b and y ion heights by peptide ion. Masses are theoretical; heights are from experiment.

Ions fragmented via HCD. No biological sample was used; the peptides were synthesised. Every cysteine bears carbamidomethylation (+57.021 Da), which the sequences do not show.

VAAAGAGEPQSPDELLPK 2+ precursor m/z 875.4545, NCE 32
147.113 104 y1
171.113 274 b2
242.150 411 b3
244.166 520 y2
313.187 95 b4
357.250 115 y3
370.208 400 b5
441.246 69 b6
470.334 63 y4
498.267 45 b7
562.303 230 y10²⁺
599.376 52 y5
627.310 113 b8
655.335 100 y12²⁺
811.456 243 y7
898.488 170 y8
1026.547 52 y9
1123.599 999 y10
1252.642 47 y11
1309.663 285 y12
1380.701 87 y13
1437.722 141 y14
1508.759 65 y15

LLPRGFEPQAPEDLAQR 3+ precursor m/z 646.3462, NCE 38
175.119 640 y1
227.175 141 b2
303.178 93 y2
374.215 138 y3
414.714 280 y7²⁺
487.299 400 y4
602.326 364 y5
731.368 269 y6
813.462 567 b7
828.421 999 y7
855.932 119 y15²⁺
899.458 280 y8
910.515 82 b8
1038.573 82 b9
1109.610 69 b10

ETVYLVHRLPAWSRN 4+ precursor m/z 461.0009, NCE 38
133.061 355 y1
376.194 277 y3
379.541 159 y9³⁺
412.563 77 y10³⁺
500.278 125 y8²⁺
504.613 78 y12³⁺
562.273 202 y4
568.807 838 y9²⁺
618.341 999 y10²⁺
633.310 95 y5
674.883 686 y11²⁺
730.363 229 y6
756.415 296 y12²⁺
843.447 119 y7

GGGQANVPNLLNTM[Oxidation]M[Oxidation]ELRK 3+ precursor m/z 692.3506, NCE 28
115.050 8 b2
147.113 24 y1
172.072 39 b3
300.130 91 b4
371.167 54 b5
485.210 10 b6
527.755 10 y8²⁺
584.279 71 b7
640.839 9 y10²⁺
697.860 27 y11²⁺
746.387 999 y12²⁺
795.921 209 y13²⁺
852.942 245 y14²⁺
888.461 317 y15²⁺
940.459 11 y7
1054.502 44 y8
1167.586 25 y9

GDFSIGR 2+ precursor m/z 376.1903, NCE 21
173.056 223 b2
175.119 26 y1
216.632 3 y4²⁺
232.140 273 y2
290.166 524 y5²⁺
320.124 78 b3
345.224 560 y3
347.680 18 y6²⁺
407.156 51 b4
432.257 999 y4
520.240 3 b5
579.325 492 y5
694.352 1 y6

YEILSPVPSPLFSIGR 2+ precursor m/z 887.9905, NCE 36
175.119 39 y1
232.140 34 y2
293.113 999 b2
345.224 27 y3
406.197 234 b3
432.257 57 y4
438.751 5 y8²⁺
487.277 26 y9²⁺
519.281 18 b4
579.325 49 y5
606.313 13 b5
692.409 10 y6
703.366 4 b6
789.462 118 y7
876.494 38 y8
973.547 669 y9
1072.615 52 y10
1169.668 901 y11
1256.700 369 y12
1369.784 110 y13
1482.868 13 y14

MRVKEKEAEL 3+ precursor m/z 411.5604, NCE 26
132.102 286 y1
288.149 24 b2
322.681 23 b5²⁺
386.729 39 b6²⁺
387.217 21 b3
451.250 71 b7²⁺
486.768 186 b8²⁺
515.312 36 b4
551.290 999 b9²⁺
644.355 29 b5
718.362 24 y6
772.450 29 b6

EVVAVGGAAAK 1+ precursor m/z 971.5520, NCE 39
147.113 198 y1
218.150 367 y2
229.118 999 b2
289.187 325 y3
328.187 668 b3
399.224 665 b4
474.267 482 y6

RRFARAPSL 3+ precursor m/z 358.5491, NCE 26
132.102 999 y1
157.108 357 b2²⁺
219.134 141 y2
230.643 48 b3²⁺
266.161 33 b4²⁺
316.187 436 y3
344.212 303 b5²⁺
379.730 295 b6²⁺
387.224 127 y4
428.257 217 b7²⁺
459.269 50 y8²⁺
460.278 39 b3
471.773 143 b8²⁺
543.325 37 y5
614.362 214 y6
761.430 268 y7